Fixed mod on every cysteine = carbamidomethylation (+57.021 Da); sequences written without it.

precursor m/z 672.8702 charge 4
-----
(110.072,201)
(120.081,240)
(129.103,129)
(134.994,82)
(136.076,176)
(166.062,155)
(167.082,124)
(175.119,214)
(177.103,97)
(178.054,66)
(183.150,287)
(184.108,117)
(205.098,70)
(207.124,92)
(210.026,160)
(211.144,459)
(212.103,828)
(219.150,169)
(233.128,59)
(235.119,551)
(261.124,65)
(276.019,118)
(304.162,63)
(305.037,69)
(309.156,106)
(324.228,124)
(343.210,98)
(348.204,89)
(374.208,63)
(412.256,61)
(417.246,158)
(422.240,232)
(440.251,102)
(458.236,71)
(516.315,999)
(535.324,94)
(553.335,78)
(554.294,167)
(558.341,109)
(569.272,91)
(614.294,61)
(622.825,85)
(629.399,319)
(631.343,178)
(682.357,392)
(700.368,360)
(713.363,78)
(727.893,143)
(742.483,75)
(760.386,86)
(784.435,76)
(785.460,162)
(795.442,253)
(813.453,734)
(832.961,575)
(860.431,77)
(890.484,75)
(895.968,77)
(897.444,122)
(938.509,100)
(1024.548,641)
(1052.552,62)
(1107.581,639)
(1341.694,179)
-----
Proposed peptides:
  IPYPAGTLPNPLLPHPLHEN[Deamidated]EVLR: almost certain
Molecular formula: C125H194N32O34
Mass error: +3.0 ppm
Bond coverage: 15 of 23
Protein: Atrophin-1 (ATN1, P54259)
Measured neutral mass: 2687.452 Da
Residues whose order the peaks leave open: I1-P2, P4-T7, P9-N10, P16-L17, E21-L23
Matched peaks:
-----
(110.072,201) immonium H
(120.081,240) none
(129.103,129) none
(134.994,82) none
(136.076,176) immonium Y
(166.062,155) none
(167.082,124) none
(175.119,214) y1
(177.103,97) none
(178.054,66) none
(183.150,287) a2
(184.108,117) int(PN-28)
(205.098,70) none
(207.124,92) int(PH-28)
(210.026,160) none
(211.144,459) b2
(212.103,828) int(PN)
(219.150,169) none
(233.128,59) int(PY-28)
(235.119,551) int(PH)
(261.124,65) int(PY)
(276.019,118) none
(304.162,63) none
(305.037,69) none
(309.156,106) int(PNP)
(324.228,124) int(PLL)
(343.210,98) none
(348.204,89) int(LPH)
(374.208,63) b3
(412.256,61) none
(417.246,158) none
(422.240,232) int(LPNP)
(440.251,102) int(PAGTL)
(458.236,71) none
(516.315,999) y4
(535.324,94) int(PNPLL)
(553.335,78) none
(554.294,167) y9^2
(558.341,109) int(PLLPH)
(569.272,91) none
(614.294,61) none
(622.825,85) y10^2
(629.399,319) none
(631.343,178) y5
(682.357,392) b7-18
(700.368,360) b7
(713.363,78) none
(727.893,143) y12^2
(742.483,75) none
(760.386,86) y6
(784.435,76) y13^2
(785.460,162) a8
(795.442,253) b8-18
(813.453,734) b8
(832.961,575) y14^2
(860.431,77) none
(890.484,75) none
(895.968,77) none
(897.444,122) y7
(938.509,100) y16^2
(1024.548,641) b10
(1052.552,62) none
(1107.581,639) y9
(1341.694,179) y11
-----

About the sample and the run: Sample organism: Homo sapiens. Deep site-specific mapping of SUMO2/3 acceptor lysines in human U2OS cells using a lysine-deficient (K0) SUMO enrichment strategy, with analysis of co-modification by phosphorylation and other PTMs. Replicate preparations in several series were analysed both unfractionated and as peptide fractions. Protease: trypsin. Precursor fragmentation: HCD.